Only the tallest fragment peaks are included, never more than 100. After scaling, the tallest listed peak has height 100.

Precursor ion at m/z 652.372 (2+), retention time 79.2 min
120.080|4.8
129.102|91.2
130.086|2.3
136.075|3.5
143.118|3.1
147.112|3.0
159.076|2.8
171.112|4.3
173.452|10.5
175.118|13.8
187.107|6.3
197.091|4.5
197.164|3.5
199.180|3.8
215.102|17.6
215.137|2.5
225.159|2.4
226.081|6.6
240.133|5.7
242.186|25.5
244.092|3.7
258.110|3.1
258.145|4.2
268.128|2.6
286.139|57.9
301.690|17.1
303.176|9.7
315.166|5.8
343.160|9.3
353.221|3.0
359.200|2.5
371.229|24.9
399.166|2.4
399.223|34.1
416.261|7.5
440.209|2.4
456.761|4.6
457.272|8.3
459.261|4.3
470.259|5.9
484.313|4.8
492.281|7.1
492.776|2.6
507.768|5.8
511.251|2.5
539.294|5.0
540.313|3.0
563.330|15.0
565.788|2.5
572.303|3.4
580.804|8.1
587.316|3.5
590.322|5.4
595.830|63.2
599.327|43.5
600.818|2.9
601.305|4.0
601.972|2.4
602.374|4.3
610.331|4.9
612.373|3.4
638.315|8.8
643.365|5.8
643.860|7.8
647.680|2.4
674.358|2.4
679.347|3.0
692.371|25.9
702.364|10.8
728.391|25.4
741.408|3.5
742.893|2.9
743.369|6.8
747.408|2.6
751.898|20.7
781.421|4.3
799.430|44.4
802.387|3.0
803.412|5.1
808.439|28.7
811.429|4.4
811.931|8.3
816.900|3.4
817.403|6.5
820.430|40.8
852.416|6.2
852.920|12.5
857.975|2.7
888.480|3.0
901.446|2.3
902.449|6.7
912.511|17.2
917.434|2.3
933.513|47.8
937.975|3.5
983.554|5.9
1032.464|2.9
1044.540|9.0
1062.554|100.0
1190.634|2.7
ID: IKELQEFIQR
Match confidence: 0.99
Modified residues: none; Elemental formula: C59H98N16O17; Share of listed intensity explained: 39%; Cleavages seen: 9 of 9; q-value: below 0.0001; Stretches of unproven order: none
What each peak is:
- 120.080: F immonium
- 175.118: y1
- 225.159: b2-NH3
- 242.186: b2
- 303.176: y2
- 353.221: b3-H2O
- 371.229: b3
- 416.261: y3
- 484.313: b4
- 492.281: b8-H2O++
- 492.776: b8-NH3++
- 563.330: y4
- 587.316: y9-NH3++
- 595.830: y9++
- 612.373: b5
- 643.365: parent-H2O++
- 643.860: parent-NH3++
- 674.358: y5-H2O
- 692.371: y5
- 741.408: b6
- 820.430: y6
- 888.480: b7
- 933.513: y7
- 983.554: b8-H2O
- 1044.540: y8-H2O
- 1062.554: y8

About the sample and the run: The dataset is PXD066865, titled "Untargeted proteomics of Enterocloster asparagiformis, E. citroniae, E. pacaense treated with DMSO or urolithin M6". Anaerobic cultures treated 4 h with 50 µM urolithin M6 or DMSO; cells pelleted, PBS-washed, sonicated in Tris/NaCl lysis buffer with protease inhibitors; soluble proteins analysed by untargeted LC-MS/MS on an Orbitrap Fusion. Sample conditions: material: cell lysate; treatment: vehicle (DMSO); time: 4 h. Proteolysis was carried out with trypsin. What were the spectra measured on? Orbitrap Fusion.